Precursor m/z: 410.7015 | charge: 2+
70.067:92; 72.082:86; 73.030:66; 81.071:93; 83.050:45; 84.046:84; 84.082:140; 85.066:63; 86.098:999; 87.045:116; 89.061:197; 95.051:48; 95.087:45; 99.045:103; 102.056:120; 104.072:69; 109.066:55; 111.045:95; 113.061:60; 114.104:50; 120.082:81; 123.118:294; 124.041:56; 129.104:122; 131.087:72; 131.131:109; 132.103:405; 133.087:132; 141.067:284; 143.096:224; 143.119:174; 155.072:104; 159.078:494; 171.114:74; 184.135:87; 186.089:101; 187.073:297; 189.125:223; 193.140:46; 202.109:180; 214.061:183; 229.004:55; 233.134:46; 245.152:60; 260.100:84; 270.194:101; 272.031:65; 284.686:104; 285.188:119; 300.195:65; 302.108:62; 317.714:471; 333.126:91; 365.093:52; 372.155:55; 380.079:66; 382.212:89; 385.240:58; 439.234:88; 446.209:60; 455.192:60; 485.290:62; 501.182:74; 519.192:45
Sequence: GEGGAM[Oxidation]LGL (confidence 0.99)
Molecular formula: C33H57N9O13S; Calculated mass: 819.3797 Da; Share of listed intensity explained: 37%; Bonds covered: 5 of 8; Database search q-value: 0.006; From protein: 26S proteasome non-ATPase regulatory subunit 4 (PSMD4, P55036); Organism: Homo sapiens; Observed mass: 819.388 Da
Ions assigned: 86.098 Imm-L/I; 159.078 a2; 132.103 y1; 187.073 b2; 189.125 y2; 102.056 Imm-E; 186.089 internal-GGA; 333.126 internal-GGAM[Oxidation]; 84.046 Imm-E-18; 171.114 y2-18; 501.182 b6-18; 455.192 b6-64; 372.155 b5; 519.192 b6

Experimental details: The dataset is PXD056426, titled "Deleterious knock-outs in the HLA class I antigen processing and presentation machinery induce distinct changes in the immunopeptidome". The sample was prepared from Homo sapiens. Recorded for this sample: strain: HAP1; material: cultured cells; extract: HLA class I immunopeptides (W6/32 immunoprecipitation). Was there a digestion step? No, the peptides were measured without protease treatment. Instrument = Q Exactive HF; fragmentation = HCD.